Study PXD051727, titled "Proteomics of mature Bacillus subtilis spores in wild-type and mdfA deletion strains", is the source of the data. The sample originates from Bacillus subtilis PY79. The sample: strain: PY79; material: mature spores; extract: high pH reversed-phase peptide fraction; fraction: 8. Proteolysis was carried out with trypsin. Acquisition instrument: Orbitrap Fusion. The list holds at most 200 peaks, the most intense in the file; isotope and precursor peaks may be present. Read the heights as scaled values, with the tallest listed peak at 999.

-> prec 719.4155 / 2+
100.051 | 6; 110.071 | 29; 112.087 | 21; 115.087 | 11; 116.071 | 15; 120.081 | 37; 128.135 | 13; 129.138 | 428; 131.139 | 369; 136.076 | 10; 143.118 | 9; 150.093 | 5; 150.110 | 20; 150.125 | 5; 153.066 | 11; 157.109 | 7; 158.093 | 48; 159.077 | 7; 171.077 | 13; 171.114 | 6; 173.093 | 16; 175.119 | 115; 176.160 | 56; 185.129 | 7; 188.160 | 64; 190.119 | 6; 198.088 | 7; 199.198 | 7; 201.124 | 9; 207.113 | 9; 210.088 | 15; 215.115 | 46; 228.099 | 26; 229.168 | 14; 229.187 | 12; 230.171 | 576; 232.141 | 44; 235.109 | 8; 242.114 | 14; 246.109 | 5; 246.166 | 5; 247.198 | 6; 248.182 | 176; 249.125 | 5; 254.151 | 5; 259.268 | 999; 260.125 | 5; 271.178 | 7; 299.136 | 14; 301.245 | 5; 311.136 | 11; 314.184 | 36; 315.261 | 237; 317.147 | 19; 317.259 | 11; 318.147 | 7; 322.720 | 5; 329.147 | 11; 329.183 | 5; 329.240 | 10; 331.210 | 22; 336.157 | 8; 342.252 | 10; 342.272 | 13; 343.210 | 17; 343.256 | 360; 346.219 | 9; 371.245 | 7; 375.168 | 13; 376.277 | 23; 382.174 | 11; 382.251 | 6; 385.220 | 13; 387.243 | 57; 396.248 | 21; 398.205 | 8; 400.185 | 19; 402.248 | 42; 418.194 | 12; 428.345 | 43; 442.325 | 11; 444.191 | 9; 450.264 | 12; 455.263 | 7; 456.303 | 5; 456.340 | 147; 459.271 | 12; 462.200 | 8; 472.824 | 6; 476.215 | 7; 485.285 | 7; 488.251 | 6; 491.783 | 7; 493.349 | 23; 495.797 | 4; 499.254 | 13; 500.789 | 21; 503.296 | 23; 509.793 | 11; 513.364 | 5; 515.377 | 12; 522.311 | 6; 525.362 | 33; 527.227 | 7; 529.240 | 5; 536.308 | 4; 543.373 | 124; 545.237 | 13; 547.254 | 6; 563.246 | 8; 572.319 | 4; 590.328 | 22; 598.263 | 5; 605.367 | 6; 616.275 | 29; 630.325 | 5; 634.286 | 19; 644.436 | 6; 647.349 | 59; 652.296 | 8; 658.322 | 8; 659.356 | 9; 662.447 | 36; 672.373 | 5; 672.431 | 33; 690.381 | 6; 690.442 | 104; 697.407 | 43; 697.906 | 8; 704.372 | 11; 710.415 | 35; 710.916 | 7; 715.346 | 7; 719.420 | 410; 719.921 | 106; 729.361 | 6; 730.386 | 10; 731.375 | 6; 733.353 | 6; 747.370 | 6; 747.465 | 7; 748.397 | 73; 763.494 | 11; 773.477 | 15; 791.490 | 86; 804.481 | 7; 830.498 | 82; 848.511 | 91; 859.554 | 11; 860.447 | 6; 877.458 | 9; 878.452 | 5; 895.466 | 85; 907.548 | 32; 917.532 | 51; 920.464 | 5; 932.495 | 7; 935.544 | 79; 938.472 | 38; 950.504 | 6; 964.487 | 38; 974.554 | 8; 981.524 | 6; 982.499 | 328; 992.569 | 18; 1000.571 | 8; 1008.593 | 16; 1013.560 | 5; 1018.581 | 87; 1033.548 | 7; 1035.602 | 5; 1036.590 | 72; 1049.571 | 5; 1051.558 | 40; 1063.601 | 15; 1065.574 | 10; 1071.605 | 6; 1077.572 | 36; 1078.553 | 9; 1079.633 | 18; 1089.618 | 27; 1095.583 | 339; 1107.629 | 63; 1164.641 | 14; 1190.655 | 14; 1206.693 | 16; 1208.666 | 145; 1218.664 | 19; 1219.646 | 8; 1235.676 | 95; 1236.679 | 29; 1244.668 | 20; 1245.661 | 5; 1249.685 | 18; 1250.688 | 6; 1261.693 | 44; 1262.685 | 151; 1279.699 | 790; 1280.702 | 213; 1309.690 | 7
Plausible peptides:
1. (+229.16)-LISFTGSTAVGR (confidence 99%)
Modifications: a TMT 6/10/11-plex tag on the N-terminus
Calculated mass: 1436.8190 Da
Mass error: -1.8 ppm
Share of listed intensity explained: 58%
Bonds covered: 11 of 11
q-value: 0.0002
Protein match: Putative aldehyde dehydrogenase AldY (aldY, P94358)
Precursor neutral mass: 1436.816 Da
Stretches of unproven order: none
Fragment ions:
- 230.171: cleaved tag
- 129.138: reporter ion
- 719.420: precursor 2+
- 131.139: reporter ion
- 343.256: b1
- 1095.583: y11
- 982.499: y10
- 315.261: a1
- 456.340: b2
- 543.373: b3
- 175.119: y1
- 719.921: precursor 2+ M+1
- 690.442: b4
- 848.511: b6
- 1018.581: b8-H2O
- 791.490: b5
- 895.466: y9
- 830.498: b6-H2O
- 935.544: b7
- 748.397: y8
- 1036.590: b8
- 1107.629: b9
- 647.349: y7
- 917.532: b7-H2O
- 158.093: y1-NH3
- 215.115: y2-NH3
- 232.141: y2
- 428.345: a2
- 402.248: y4
- 964.487: y10-H2O
- 120.081: immonium F
- 314.184: y3-NH3
- 1077.572: y11-H2O
- 662.447: a4
- 710.415: precursor-H2O 2+
- 525.362: b3-H2O
- 672.431: b4-H2O
- 907.548: a7
- 1089.618: b9-H2O
- 228.099: internal TGS-H2O
- 503.296: y5
- 331.210: y3
- 590.328: y6
- 112.087: immonium R-NH3
- 317.147: internal GSTA
- 1079.633: a9
- 1008.593: a8
- 1206.693: b10
- 173.093: internal TA
- 773.477: b5-H2O
- 242.114: internal STA-H2O
- 128.135: reporter ion
- 385.220: y4-NH3
- 515.377: a3
- 763.494: a5
- 730.386: y8-H2O
- 143.118: internal AV-CO
- 207.113: internal SF-CO
- 201.124: internal IS
- 877.458: y9-H2O
- 1078.553: y11-NH3
- 235.109: internal SF
- 336.157: internal SFT
- 157.109: y1-H2O
- 318.147: internal SFT-H2O
- 159.077: internal TG
- 710.916: precursor-H2O 2+ M+1
- 485.285: y5-H2O
- 731.375: y8-NH3
- 171.114: internal AV
- 260.125: internal STA
- 329.183: internal TAVG
- 249.125: internal FT
- 246.109: internal TGS
- 630.325: y7-NH3
- 572.319: y6-H2O